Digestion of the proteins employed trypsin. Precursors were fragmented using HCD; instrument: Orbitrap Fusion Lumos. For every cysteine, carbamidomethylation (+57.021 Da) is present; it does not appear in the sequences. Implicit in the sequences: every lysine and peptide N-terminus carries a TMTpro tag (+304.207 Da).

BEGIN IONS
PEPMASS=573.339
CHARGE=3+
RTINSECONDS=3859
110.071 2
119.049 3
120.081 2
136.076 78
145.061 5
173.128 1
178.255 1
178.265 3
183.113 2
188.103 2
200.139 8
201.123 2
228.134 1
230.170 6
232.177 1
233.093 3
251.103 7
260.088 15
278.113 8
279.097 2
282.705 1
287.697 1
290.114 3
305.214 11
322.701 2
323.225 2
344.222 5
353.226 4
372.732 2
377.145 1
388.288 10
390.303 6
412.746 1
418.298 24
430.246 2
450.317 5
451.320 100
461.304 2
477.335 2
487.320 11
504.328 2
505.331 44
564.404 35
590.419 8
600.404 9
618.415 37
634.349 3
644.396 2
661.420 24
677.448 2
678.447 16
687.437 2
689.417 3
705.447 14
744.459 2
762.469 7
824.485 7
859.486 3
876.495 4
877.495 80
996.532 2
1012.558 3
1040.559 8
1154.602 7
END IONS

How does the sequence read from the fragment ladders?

Precursor (3+) at m/z 573.339: neutral mass 1716.995 Da.

The y ladder begins at 19.018 (water plus a proton) and is read from the C-terminus:
y1 451.320: +432.302 = K(+304.21)
y2 564.404: +113.084 = L/I
y3 678.447: +114.043 = N
MH+ - last y ion: 1039.56 = a stretch that the mass alone does not identify

b series read N-terminus first; origin at a proton (1.007):
b1 418.298: +417.291 = L/I with the terminal +304.21
b2 505.331: +87.033 = S
b3 618.415: +113.084 = L/I
b4 705.447: +87.032 = S
b5 762.469: +57.022 = G
b6 877.495: +115.026 = D
b7 1040.559: +163.064 = Y
b8 1154.602: +114.043 = N
How far from the last b ion to MH+ minus water? 545.39 = a mass that would fit K(+304.21) + L/I

Calculated mass 1716.991 Da; matched peptide LSISGDYNLK. Telling L from I takes more than these masses.

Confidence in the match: 99%
Peak annotations: 451.32 [y1], 564.40 [y2], 282.71 [y2^2], 678.45 [y3], 418.30 [b1], 505.33 [b2], 618.42 [b3], 705.45 [b4], 762.47 [b5], 877.50 [b6], 1040.56 [b7], 1154.60 [b8], 661.42 [y3-17], 824.49 [y4-17], 412.75 [y4-17^2], 996.53 [y6-17], 487.32 [b2-18], 600.40 [b3-18], 687.44 [b4-18], 744.46 [b5-18], 859.49 [b6-18], 390.30 [a1], 477.34 [a2], 590.42 [a3], 677.45 [a4], 1012.56 [a7], 145.06 [int. SG], 173.13 [int. SI-28], 183.11 [int. SI-18], 200.14 [int. NL-28], 201.12 [int. SI], 228.13 [int. NL], 251.10 [int. DY-28], 260.09 [int. SGD], 278.11 [int. YN], 279.10 [int. DY], 136.08 [Imm-Y], 305.21 [cleaved tag]